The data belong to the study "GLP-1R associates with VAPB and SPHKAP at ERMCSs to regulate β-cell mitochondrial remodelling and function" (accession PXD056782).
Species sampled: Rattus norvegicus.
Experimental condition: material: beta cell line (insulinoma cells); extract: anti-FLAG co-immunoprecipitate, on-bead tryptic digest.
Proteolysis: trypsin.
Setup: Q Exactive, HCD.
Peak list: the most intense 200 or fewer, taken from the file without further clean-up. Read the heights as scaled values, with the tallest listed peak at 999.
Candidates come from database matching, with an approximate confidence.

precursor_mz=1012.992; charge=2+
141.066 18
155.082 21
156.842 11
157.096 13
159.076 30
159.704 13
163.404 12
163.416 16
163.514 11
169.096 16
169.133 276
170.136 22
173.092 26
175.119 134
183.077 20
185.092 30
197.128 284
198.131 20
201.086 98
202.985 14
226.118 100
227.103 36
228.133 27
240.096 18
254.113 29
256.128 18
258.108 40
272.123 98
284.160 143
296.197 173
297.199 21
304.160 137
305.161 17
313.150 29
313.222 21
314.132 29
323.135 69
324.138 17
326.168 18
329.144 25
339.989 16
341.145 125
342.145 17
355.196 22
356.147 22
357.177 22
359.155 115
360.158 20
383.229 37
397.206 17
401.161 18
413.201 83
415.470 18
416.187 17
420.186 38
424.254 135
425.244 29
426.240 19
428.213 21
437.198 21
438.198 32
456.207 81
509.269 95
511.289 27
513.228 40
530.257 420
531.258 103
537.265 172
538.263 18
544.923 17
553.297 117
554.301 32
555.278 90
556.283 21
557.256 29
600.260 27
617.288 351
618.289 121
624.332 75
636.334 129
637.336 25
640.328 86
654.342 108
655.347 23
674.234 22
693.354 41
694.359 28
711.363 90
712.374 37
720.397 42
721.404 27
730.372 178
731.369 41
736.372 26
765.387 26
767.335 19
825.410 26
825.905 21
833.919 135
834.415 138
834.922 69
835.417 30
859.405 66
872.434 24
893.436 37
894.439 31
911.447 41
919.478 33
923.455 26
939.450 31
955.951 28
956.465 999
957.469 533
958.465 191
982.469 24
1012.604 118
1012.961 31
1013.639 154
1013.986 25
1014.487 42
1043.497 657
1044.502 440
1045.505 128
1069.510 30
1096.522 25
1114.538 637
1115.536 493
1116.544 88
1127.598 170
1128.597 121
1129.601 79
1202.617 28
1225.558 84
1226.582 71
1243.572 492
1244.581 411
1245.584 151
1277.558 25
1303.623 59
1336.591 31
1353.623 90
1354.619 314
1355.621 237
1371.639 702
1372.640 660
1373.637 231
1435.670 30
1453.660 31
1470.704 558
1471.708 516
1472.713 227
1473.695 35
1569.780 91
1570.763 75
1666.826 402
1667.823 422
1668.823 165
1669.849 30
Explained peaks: y1+ (175.12) | y2+ (304.16) | y4+ (530.26) | y5+ (617.29) | y6+ (730.37) | y7+ (859.41) | y8+ (956.47) | y9+ (1043.50) | y10+ (1114.54) | y11+ (1243.57) | y12+ (1371.64) | y13+ (1470.70) | y14+ (1569.78) | y15+ (1666.83) | y15++ (833.92) | b2+ (201.09) | b3+ (272.12) | b4+ (359.16) | b5+ (456.21) | b6+ (555.28) | b7+ (654.34) | b9+ (911.45) | b10+ (982.47) | b11+ (1069.51) | y4-NH3+ (513.23) | y5-NH3+ (600.26) | y8-NH3+ (939.45) | y10-H2O+ (1096.52) | y11-H2O+ (1225.56) | y12-H2O+ (1353.62) | y12-NH3+ (1354.62) | y13-NH3+ (1453.66) | y15-NH3++ (825.41) | b2-H2O+ (183.08) | b3-H2O+ (254.11) | b4-H2O+ (341.15) | b5-H2O+ (438.20) | b6-H2O+ (537.27) | b7-H2O+ (636.33) | b9-H2O+ (893.44) | a2+ (173.09) | a5+ (428.21) | int AS-H2O (141.07) | int SP-CO (157.10) | int AS (159.08) | int PV-CO (169.13) | int SP (185.09) | int PV (197.13) | int PE (227.10) | int VQ (228.13) | int QE-H2O (240.10) | int ASP (256.13) | int QE (258.11) | int SPV (284.16) | int PVV (296.20) | int SPE (314.13) | int QEA (329.14) | int ASPV (355.20) | int PEE (356.15) | int VQE (357.18) | int SPVV (383.23) | int PVVQ (424.25) | int PVVQE (553.30) | int PVVQEA (624.33) | int PV-CO iso1 (170.14) | int PV iso1 (198.13) | int PVV iso1 (297.20) | y2+ iso1 (305.16) | b4-H2O+ iso1 (342.15) | b4+ iso1 (360.16) | y4+ iso1 (531.26) | int PVVQE iso1 (554.30) | b6+ iso1 (556.28) | y5+ iso1 (618.29) | b7-H2O+ iso1 (637.34) | b7+ iso1 (655.35) | y6+ iso1 (731.37) | y15-NH3++ iso1 (825.91) | y15++ iso1 (834.42) | y15++ iso2 (834.92) | y15++ iso3 (835.42) | b9-H2O+ iso1 (894.44) | y8+ iso1 (957.47) | y8+ iso2 (958.47) | y9+ iso1 (1044.50) | y9+ iso2 (1045.51) | y10+ iso1 (1115.54) | y10+ iso2 (1116.54) | y11+ iso1 (1244.58) | y11+ iso2 (1245.58) | y12-NH3+ iso1 (1355.62) | y12+ iso1 (1372.64) | y12+ iso2 (1373.64) | y13+ iso1 (1471.71) | y13+ iso2 (1472.71) | y15+ iso1 (1667.82) | y15+ iso2 (1668.82)
Proposed peptide: EAASPVVQEASPELSPEER (confidence 99%)
Calculated mass: 2023.9698 Da | Intensity explained: 86% | Bonds covered: 16 of 18 | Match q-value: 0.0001 | From protein: Cholesin (Chlsn, Q5I0E3) | Location: 38-56